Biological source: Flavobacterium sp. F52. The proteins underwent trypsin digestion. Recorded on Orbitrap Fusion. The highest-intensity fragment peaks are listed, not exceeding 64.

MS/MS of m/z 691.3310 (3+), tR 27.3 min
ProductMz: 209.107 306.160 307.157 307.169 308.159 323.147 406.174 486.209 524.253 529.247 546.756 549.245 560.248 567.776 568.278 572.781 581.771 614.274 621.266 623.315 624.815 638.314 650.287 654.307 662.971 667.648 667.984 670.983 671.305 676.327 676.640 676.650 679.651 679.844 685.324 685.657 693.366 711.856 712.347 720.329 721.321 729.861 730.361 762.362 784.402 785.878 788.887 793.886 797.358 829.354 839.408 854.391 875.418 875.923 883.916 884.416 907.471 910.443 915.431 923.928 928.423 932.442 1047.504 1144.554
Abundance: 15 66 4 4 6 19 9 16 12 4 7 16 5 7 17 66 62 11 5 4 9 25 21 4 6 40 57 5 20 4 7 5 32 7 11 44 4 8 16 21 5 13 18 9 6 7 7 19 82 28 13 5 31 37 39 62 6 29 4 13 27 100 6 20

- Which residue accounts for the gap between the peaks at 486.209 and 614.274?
  The gap is 128.065, which matches glutamine (Q), residue mass 128.059.

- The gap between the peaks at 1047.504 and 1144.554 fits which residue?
  gap=97.050; residue=proline (P); residue mass=97.053

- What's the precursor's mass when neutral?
  2070.971 Da. Working: subtract the proton mass 1.00728 from the m/z, then multiply by 3.

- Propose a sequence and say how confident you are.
  1) AHNYQTNVPHIFTAGDMR [99%]

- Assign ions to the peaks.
  - 209.107: b2
- 306.160: y2
- 323.147: b3
- 406.174: b7-H2O++
- 486.209: b4
- 524.253: y9++
- 549.245: y5
- 572.781: y10++
- 581.771: b10++
- 614.274: b5
- 638.314: b11++
- 650.287: y6
- 667.648: y17+++
- 667.984: y17+++ isotope
- 685.324: precursor-H2O+++
- 685.657: precursor-NH3+++
- 711.856: b12++
- 729.861: y13++
- 730.361: y13++ isotope
- 762.362: b13++
- 788.887: b14-H2O++
- 793.886: y14++
- 797.358: y7
- 829.354: b7
- 875.418: y15++
- 875.923: y15++ isotope
- 883.916: b16++
- 884.416: b16++ isotope
- 910.443: y8
- 923.928: y16-NH3++
- 928.423: b8
- 932.442: y16++
- 1047.504: y9
- 1144.554: y10